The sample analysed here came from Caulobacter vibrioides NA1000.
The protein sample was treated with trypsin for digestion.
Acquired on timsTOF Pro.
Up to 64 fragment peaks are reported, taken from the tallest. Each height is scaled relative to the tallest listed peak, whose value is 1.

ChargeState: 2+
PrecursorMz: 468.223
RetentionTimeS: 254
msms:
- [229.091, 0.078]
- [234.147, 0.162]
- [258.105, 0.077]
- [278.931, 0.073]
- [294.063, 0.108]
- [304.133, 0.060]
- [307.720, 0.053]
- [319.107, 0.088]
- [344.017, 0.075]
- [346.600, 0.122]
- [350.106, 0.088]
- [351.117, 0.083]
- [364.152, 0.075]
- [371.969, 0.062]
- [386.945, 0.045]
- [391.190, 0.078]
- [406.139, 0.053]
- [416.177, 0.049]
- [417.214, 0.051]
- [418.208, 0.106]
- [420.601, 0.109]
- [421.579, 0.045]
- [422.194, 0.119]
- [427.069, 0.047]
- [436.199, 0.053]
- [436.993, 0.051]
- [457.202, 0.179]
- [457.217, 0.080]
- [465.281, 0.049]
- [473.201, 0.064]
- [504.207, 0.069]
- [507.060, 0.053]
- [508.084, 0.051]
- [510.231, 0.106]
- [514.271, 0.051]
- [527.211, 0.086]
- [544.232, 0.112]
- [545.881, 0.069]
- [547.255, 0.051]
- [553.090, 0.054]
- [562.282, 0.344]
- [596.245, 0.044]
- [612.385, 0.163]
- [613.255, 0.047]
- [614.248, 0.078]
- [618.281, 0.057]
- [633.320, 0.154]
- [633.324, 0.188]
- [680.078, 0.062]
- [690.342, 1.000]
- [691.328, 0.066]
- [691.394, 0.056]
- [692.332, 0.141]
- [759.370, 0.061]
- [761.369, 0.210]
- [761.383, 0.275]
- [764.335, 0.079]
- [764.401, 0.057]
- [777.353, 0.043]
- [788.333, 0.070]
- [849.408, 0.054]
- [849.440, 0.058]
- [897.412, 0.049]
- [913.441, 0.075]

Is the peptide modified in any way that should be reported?
No, none to report.

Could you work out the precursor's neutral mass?
The calculation (m/z − 1.00728) × 2 returns 934.431 Da.

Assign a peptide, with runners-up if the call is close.
SSAGAQEASK (confidence 0.99)

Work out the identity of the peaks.
  690.342 y(7)
  562.282 y(5)
  761.383 y(8)
  234.147 y(2)
  633.320 y(6)
  614.248 b(7)-NH3
  416.177 int. QEAS
  613.255 b(7)-H2O

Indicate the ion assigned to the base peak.
The peak at m/z 690.342 is assigned to y(7), which represents the last 7 residues (GAQEASK), charge 1+.

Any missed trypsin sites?
Zero missed sites.

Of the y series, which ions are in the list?
y2, y5, y6, y7 and y8.